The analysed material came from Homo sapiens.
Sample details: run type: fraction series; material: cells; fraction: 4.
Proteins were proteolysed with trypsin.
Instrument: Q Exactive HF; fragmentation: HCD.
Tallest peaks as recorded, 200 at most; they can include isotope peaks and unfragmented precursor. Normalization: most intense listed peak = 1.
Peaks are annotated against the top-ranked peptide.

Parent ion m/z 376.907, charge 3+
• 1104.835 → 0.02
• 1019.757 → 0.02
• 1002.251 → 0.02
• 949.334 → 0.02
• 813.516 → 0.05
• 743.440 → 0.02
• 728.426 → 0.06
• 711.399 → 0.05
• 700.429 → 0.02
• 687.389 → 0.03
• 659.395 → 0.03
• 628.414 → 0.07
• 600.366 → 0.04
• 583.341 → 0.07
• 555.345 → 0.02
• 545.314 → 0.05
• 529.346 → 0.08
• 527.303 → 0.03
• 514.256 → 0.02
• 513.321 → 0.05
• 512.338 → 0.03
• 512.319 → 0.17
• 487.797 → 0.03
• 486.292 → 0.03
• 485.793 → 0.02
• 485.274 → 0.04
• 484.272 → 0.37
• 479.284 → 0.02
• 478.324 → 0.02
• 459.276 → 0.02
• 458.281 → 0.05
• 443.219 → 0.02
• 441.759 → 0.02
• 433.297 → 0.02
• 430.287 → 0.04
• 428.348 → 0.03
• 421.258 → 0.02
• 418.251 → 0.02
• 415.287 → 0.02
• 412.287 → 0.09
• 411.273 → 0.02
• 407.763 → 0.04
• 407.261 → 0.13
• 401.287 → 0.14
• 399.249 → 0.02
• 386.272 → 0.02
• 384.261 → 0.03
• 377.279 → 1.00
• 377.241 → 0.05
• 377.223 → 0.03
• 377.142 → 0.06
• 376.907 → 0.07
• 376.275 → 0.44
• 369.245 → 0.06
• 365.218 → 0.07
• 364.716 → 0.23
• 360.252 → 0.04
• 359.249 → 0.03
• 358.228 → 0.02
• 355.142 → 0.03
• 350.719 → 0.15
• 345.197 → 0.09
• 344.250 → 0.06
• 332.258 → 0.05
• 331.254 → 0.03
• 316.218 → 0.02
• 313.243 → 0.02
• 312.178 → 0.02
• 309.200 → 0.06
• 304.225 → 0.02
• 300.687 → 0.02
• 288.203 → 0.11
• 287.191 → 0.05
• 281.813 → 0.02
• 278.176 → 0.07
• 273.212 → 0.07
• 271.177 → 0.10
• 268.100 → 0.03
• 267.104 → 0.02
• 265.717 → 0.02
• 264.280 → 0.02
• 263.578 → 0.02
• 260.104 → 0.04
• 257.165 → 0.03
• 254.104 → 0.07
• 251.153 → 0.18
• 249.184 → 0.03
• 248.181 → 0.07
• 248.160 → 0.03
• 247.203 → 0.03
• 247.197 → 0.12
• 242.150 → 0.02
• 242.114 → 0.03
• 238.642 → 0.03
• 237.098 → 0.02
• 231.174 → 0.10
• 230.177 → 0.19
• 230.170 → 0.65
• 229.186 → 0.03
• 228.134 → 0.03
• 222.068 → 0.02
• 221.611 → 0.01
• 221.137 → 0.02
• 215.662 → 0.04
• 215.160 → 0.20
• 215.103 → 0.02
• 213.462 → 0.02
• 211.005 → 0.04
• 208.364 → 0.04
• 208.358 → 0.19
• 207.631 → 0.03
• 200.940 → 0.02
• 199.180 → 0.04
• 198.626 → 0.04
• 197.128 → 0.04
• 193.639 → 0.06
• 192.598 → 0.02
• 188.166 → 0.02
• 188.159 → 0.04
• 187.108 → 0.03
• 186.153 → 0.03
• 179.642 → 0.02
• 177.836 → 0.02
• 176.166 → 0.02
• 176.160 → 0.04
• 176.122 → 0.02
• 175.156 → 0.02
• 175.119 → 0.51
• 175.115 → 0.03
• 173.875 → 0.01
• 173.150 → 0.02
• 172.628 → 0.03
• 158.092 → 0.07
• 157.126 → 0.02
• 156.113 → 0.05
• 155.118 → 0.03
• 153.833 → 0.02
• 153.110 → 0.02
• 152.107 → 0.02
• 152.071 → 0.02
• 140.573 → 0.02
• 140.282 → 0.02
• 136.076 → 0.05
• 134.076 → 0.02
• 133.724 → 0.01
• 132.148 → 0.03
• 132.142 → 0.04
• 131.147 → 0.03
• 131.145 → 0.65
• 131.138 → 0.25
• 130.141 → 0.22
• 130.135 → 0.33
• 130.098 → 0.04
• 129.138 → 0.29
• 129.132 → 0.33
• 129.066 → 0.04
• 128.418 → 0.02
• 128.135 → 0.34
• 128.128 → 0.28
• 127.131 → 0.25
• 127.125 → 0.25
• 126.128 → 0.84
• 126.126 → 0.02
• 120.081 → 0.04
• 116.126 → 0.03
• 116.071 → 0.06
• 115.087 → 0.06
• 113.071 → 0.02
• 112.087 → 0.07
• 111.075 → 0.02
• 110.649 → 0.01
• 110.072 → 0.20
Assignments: y1 +R = 175.119 | y2 +I = 288.203 | y3 +L = 401.287 | y4 +Q = 529.346 | y5 +V = 628.414 | y6 +D = 743.440 | b1 +(+229.16)-R = 386.272 | b1 2+ = 193.639 | b2 2+ +D = 251.153 | b3 +V = 600.366 | b3 2+ = 300.687 | b4 +Q = 728.426 | b4 2+ = 364.716 | b5 2+ +L = 421.258 | y1-NH3 = 158.092 | y2-NH3 = 271.177 | y3-NH3 = 384.261 | y4-NH3 = 512.319 | b2-NH3 = 484.272 | b2-H2O 2+ = 242.150 | b3-NH3 = 583.341 | b4-NH3 = 711.399 | a4 = 700.429 | parent 3+ = 376.907 | imm(R-NH3) = 112.087 | tag ion = 230.170 | reporter = 126.126 | reporter = 126.128 | reporter = 127.125 | reporter = 127.131 | reporter = 128.128 | reporter = 128.135 | reporter = 129.132 | reporter = 129.138 | reporter = 130.135 | reporter = 130.141 | reporter = 131.138 | reporter = 131.145 | reporter = 131.147 | reporter isotope = 132.142 | reporter isotope = 132.148 | y1 isotope = 176.122 | tag ion isotope = 231.174 | b4 2+ isotope = 365.218 | parent 3+ isotope = 377.241 | b2-NH3 isotope = 485.274 | y4-NH3 isotope = 513.321
Likeliest peptide: (+229.16)-RDVQLIR, confident
Molecular formula: C46[13C]4H90N15[15N]O13; Calculated monoisotopic mass: 1127.6978 Da; Bond coverage: 6 of 6; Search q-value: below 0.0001; Species: Homo sapiens; Observed mass: 1127.699 Da